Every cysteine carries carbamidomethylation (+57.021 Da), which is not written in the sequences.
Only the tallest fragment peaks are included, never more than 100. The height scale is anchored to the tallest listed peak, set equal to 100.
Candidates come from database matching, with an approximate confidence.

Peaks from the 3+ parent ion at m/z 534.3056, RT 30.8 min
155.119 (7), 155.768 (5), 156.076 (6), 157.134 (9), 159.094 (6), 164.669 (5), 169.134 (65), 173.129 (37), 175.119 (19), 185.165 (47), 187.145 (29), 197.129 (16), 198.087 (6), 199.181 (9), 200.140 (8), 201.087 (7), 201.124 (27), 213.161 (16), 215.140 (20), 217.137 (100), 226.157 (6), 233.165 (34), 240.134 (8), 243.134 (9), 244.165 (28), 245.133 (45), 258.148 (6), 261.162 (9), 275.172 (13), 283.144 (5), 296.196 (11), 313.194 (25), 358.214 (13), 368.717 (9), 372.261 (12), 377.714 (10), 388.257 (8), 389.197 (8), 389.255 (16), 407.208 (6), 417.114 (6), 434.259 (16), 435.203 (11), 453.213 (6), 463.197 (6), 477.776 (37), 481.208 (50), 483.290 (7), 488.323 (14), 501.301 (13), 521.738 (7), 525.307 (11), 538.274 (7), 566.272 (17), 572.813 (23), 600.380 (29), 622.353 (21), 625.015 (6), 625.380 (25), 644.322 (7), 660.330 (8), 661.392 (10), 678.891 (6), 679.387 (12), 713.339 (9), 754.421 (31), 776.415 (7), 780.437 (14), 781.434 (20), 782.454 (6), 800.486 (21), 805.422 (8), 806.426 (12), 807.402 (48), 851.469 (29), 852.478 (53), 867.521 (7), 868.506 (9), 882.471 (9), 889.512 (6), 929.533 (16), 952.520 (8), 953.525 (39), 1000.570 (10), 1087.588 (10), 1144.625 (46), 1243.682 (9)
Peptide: IMLVGSAESLVEKPK, 0.99
Mods: none
Theoretical neutral mass: 1599.8906 Da
Mass error: +2.7 ppm
Matched intensity: 28%
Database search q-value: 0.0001
Residues whose order the peaks leave open: I1-M2, S9-L10, P14-K15
Peaks accounted for:
244.165  y2
372.261  y3
501.301  y4
600.380  y5
800.486  y7
929.533  y8
1000.570  y9
1087.588  y10
1144.625  y11
572.813  y11²⁺
1243.682  y12
622.353  y12²⁺
678.891  y13²⁺
245.133  b2
358.214  b3
679.387  b13²⁺
226.157  y2-H2O
483.290  y4-H2O
217.137  a2

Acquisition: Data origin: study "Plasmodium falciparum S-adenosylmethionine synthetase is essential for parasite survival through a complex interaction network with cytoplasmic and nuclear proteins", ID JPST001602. The sample: organism: Plasmodium falciparum; strain: NF54; extract: streptavidin pull-down of biotinylated proteins; method: nanoLC-MS/MS Orbitrap Exploris 480 DDA positive mode. Protein cleavage by trypsin. Fragmentation mode: HCD.